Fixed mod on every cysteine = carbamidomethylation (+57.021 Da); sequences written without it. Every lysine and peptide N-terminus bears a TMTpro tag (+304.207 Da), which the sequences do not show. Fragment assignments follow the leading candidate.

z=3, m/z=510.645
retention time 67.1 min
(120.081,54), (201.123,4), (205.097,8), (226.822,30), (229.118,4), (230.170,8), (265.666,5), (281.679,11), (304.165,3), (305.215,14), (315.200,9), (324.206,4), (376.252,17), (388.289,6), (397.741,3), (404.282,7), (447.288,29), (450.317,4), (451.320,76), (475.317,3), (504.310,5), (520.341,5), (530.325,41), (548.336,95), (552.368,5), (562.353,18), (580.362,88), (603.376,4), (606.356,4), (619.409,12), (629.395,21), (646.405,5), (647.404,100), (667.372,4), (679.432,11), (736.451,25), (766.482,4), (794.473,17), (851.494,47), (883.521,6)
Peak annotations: 451.320 y1; 580.362 y2; 679.432 y3; 736.451 y4; 883.521 y5; 376.252 b1; 447.288 b2; 548.336 b3; 647.404 b4; 794.473 b5; 851.494 b6; 562.353 y2-H2O; 281.679 y2-H2O++; 530.325 b3-H2O; 629.395 b4-H2O; 520.341 a3; 619.409 a4; 766.482 a5; 201.123 int(TV); 205.097 int(FG); 229.118 int(VE); 304.165 int(VFG); 120.081 immonium F; 305.215 cleaved tag
Candidate: AATVFGVEK
P(correct): 99%
Competing matches: none found
Calculated mass: 1528.9110 Da
Bond coverage: 8 of 8
Protein: tRNA (guanine-N(1)-)-methyltransferase C-terminal domain-containing protein (Bd2118, Q6ML98)
Location: 43-51
Taxon: Bdellovibrio bacteriovorus
Neutral mass: 1528.913 Da
Order taken from the database: none

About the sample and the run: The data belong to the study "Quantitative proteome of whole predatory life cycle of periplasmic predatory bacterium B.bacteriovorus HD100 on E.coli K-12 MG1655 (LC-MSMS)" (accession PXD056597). Sample species: Bdellovibrio bacteriovorus HD100. Sample conditions: strain: HD100 and K-12 MG1655; material: cell pellet; genotype: wild type; medium: Ca/HEPES buffer. Digestion: trypsin. Which instrument? Orbitrap Fusion Lumos.